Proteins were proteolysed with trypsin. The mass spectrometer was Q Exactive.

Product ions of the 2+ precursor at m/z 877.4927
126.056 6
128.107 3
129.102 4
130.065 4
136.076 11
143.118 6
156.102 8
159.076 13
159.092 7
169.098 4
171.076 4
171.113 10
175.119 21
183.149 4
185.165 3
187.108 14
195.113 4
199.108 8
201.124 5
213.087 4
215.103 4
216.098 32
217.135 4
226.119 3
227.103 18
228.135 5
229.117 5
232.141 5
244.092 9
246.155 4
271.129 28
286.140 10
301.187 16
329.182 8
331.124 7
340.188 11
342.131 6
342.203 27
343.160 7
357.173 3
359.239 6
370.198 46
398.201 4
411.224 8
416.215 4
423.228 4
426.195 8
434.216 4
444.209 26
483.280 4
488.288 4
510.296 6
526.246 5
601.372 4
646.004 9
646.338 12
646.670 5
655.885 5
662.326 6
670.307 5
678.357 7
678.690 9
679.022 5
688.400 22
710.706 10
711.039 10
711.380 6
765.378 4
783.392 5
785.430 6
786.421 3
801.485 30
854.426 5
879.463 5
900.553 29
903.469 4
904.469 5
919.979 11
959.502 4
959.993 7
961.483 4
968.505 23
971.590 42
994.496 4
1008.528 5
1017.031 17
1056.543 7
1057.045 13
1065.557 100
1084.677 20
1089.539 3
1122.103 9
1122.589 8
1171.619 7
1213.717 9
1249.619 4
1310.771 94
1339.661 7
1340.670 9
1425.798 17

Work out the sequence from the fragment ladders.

Precursor record: m/z 877.4927 | charge 2+ | neutral mass 1752.971 Da.

y series, C-terminal end first, starting from the mass of water plus a proton (19.018):
y1 175.119: +156.101 = R
y2 246.155: +71.036 = A
y3 359.239: +113.084 = L/I
y4 488.288: +129.049 = E
y5 601.372: +113.084 = L/I
y6 688.400: +87.028 = S
y7 801.485: +113.085 = L/I
y8 900.553: +99.068 = V
y9 971.590: +71.037 = A
y10 1084.677: +113.087 = L/I
y11 1213.717: +129.040 = E
y12 1310.771: +97.054 = P
y13 1425.798: +115.027 = D
Subtracting the last y ion from MH+: 328.18 = a gap (residues unknown)

Reading the b ions from the N-terminus, with a proton (1.007) as the start:
b2 159.076: +158.069 = a gap that may be A + S, or G + T (this step gives no order)
b3 216.098: +57.022 = G
b4 329.182: +113.084 = L/I
b5 444.209: +115.027 = D
b7 670.307: +226.098 = a gap that may be E + P (this step gives no order)
b8 783.392: +113.085 = L/I
b9 854.426: +71.034 = A

Result: <gap 158.069>GLDPELAVLSLELAR, incomplete where a mass is shown. Read L as L or I.

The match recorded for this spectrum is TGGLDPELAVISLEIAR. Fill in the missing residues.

158.069: TG, 158.069 by calculation
The whole peptide comes to 1752.962 Da, against 1752.971 measured.

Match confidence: 0.99
Ions assigned: 175.119 is y1+, 246.155 is y2+, 359.239 is y3+, 488.288 is y4+, 601.372 is y5+, 688.400 is y6+, 801.485 is y7+, 900.553 is y8+, 971.590 is y9+, 1084.677 is y10+, 1213.717 is y11+, 1310.771 is y12+, 655.885 is y12++, 1425.798 is y13+, 159.076 is b2+, 216.098 is b3+, 329.182 is b4+, 444.209 is b5+, 670.307 is b7+, 783.392 is b8+, 854.426 is b9+, 426.195 is b5-H2O+, 765.378 is b8-H2O+, 301.187 is a4+, 416.215 is a5+, 228.135 is internal GGL, 286.140 is internal GLD, 340.188 is internal PEL, 342.131 is internal DPE, 343.160 is internal GGLD, 411.224 is internal PELA, 510.296 is internal PELAV